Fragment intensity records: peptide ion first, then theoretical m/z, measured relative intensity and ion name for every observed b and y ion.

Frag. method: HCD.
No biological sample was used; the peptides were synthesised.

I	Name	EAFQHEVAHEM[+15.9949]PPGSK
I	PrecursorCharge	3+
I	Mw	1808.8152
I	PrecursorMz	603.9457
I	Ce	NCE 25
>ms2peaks
147.113(92) = y1; 201.087(213) = b2; 234.145(20) = y2; 348.155(63) = b3;
381.179(17) = y7++; 449.708(221) = y8++; 476.214(32) = b4; 485.272(196) = y5;
525.244(154) = b9++; 534.761(135) = y10++; 589.765(146) = b10++; 599.282(337) = y11++;
613.273(57) = b5; 632.307(125) = y6; 663.283(100) = b11++; 667.812(1000) = y12++;
731.841(329) = y13++; 742.315(51) = b6; 761.350(175) = y7; 788.846(81) = b14++;
805.375(556) = y14++; 832.362(165) = b15++; 840.894(22) = y15++; 841.384(127) = b7;
898.409(61) = y8; 912.421(125) = b8; 1049.480(18) = b9
END

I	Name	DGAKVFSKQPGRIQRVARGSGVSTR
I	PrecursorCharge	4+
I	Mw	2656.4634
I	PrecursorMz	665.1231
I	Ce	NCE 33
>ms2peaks
173.056(89) = b2; 175.119(256) = y1; 244.093(70) = b3; 276.167(62) = y2;
372.188(89) = b4; 471.256(148) = b5; 566.327(105) = y16+++; 609.014(59) = y17+++;
651.712(100) = y18+++; 663.342(53) = y7; 680.723(262) = y19+++; 729.745(1000) = y20+++;
762.768(819) = y21+++; 805.467(131) = y22+++; 833.452(47) = b8
END

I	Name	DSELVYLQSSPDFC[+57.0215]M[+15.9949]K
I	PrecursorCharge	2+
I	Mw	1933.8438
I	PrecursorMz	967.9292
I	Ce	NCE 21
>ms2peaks
147.113(66) = y1; 203.066(25) = b2; 294.148(125) = y2; 332.109(376) = b3;
445.193(899) = b4; 454.179(292) = y3; 544.261(957) = b5; 558.228(10) = y9++;
601.247(158) = y4; 614.770(15) = y10++; 696.302(60) = y11++; 707.325(594) = b6;
716.274(24) = y5; 745.836(68) = y12++; 802.378(147) = y13++; 813.327(944) = y6;
820.409(533) = b7; 866.900(18) = y14++; 900.359(615) = y7; 948.467(268) = b8;
987.391(841) = y8; 1035.499(223) = b9; 1115.450(650) = y9; 1122.531(76) = b10;
1228.534(539) = y10; 1334.611(11) = b12; 1391.597(1000) = y11; 1481.679(30) = b13;
1490.665(187) = y12; 1603.750(19) = y13; 1641.710(13) = b14
END

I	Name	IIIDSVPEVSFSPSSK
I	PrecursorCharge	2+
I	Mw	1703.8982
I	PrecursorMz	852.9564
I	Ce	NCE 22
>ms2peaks
147.113(26) = y1; 227.175(153) = b2; 340.259(42) = b3; 418.230(60) = y4;
455.286(47) = b4; 505.262(38) = y5; 532.767(52) = y10++; 542.318(67) = b5;
641.387(195) = b6; 739.362(77) = y7; 739.872(89) = y14++; 796.414(41) = y15++;
1064.526(1000) = y10; 1163.594(64) = y11; 1250.626(74) = y12; 1365.653(84) = y13;
1478.737(102) = y14
END

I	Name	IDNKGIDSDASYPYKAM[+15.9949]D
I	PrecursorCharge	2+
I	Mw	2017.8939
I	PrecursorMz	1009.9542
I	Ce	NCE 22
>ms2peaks
229.118(13) = b2; 281.080(43) = y2; 343.161(51) = b3; 352.117(107) = y3;
471.256(111) = b4; 480.212(124) = y4; 528.278(50) = b5; 641.362(157) = b6;
643.276(26) = y5; 740.328(615) = y6; 756.389(320) = b7; 834.399(71) = b15++;
838.877(87) = y15++; 843.421(25) = b8; 869.918(189) = b16++; 895.899(1000) = y16++;
903.392(109) = y7; 943.435(313) = b17++; 953.412(74) = y17++; 958.448(200) = b9;
990.424(94) = y8; 1029.485(78) = b10; 1061.461(182) = y9; 1116.517(68) = b11;
1176.488(32) = y10; 1263.520(225) = y11; 1279.580(311) = b12; 1378.547(102) = y12;
1491.631(25) = y13; 1539.696(42) = b14; 1548.652(127) = y14; 1667.791(40) = b15
END

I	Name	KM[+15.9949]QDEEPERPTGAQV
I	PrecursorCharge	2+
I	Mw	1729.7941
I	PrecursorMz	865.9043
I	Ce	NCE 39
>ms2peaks
118.086(18) = y1; 246.145(55) = y2; 276.138(126) = b2; 374.203(10) = y4;
404.196(29) = b3; 519.223(47) = b4; 572.304(207) = y6; 648.266(18) = b5;
728.405(203) = y7; 743.336(13) = b13++; 777.308(28) = b6; 807.365(12) = b14++;
857.448(44) = y8; 954.500(1000) = y9; 1083.543(237) = y10; 1212.585(289) = y11;
1327.612(168) = y12; 1455.671(49) = y13
END

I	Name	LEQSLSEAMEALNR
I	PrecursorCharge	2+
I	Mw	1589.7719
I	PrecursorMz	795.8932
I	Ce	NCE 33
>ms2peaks
175.119(94) = y1; 243.134(234) = b2; 289.162(98) = y2; 371.193(134) = b3;
402.246(102) = y3; 458.225(73) = b4; 473.283(227) = y4; 571.309(26) = b5;
602.326(196) = y5; 658.341(9) = b6; 674.830(6) = y12++; 733.366(257) = y6;
787.383(23) = b7; 804.403(424) = y7; 933.446(316) = y8; 1020.478(1000) = y9;
1133.562(236) = y10; 1220.594(390) = y11; 1348.653(113) = y12; 1477.695(12) = y13
END

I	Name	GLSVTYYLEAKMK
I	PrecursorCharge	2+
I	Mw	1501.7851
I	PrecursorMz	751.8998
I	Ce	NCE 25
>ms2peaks
147.113(279) = y1; 171.113(210) = b2; 258.145(292) = b3; 278.153(202) = y2;
406.248(65) = y3; 458.261(103) = b5; 477.285(193) = y4; 573.797(197) = y9++;
606.328(113) = y5; 621.324(211) = b6; 623.331(89) = y10++; 666.847(766) = y11++;
719.412(458) = y6; 882.475(469) = y7; 1045.539(595) = y8; 1146.586(1000) = y9;
1245.655(113) = y10; 1332.687(216) = y11
END

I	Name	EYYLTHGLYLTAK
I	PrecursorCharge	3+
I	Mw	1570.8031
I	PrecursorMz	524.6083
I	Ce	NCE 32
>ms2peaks
147.113(340) = y1; 218.150(254) = y2; 293.113(25) = b2; 298.176(27) = y5++;
319.198(232) = y3; 432.282(131) = y4; 451.758(1000) = y8++; 502.282(867) = y9++;
558.824(589) = y10++; 595.345(232) = y5; 640.356(562) = y11++; 708.429(184) = y6;
721.888(44) = y12++; 765.451(787) = y7; 902.509(168) = y8; 1003.557(176) = y9
END

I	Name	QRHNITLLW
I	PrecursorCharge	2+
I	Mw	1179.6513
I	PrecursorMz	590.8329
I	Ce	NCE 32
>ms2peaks
205.097(647) = y1; 268.638(129) = b4++; 285.167(67) = b2; 318.181(484) = y2;
325.180(370) = b5++; 375.704(1000) = b6++; 422.226(57) = b3; 431.265(5) = y3;
432.246(599) = b7++; 488.788(145) = b8++; 532.313(6) = y4; 536.269(132) = b4;
649.353(178) = b5; 750.401(264) = b6; 863.485(589) = b7; 976.569(262) = b8
END